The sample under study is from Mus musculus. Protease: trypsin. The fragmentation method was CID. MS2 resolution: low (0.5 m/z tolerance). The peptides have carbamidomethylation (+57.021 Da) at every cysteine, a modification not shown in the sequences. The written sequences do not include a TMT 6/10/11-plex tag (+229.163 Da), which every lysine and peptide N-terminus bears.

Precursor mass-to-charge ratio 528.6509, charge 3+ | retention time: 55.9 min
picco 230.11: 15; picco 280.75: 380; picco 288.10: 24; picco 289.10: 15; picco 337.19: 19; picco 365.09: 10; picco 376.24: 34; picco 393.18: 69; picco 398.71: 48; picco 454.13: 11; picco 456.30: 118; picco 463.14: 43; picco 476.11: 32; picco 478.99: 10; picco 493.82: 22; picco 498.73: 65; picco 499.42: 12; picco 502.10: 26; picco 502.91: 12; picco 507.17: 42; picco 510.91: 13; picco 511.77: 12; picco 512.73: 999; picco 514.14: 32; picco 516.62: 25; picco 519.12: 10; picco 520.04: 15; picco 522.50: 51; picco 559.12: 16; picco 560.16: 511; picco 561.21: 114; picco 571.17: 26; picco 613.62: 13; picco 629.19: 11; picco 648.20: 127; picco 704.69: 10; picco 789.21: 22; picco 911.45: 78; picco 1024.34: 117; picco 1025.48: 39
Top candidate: EVIPQDIPSK
Posterior probability: 0.99
Modifications: only the fixed ones
Calculated monoisotopic mass: 1582.9336 Da
Source protein: Protein piccolo (Pclo, Q9QYX7)
Residues: 225-234
Organism: Mus musculus
Precursor neutral mass: 1582.931 Da
Order not fixed by the main ion series: E1-I3, P4-Q5
Marked peaks: 280.75 y3++, 376.24 y1, 398.71 b5++, 456.30 b6++, 463.14 y2, 507.17 y7++, 512.73 b7++, 522.50 prec-H2O+++, 560.16 y3, 571.17 b3, 911.45 b6, 1024.34 b7, 1025.48 b7 M+1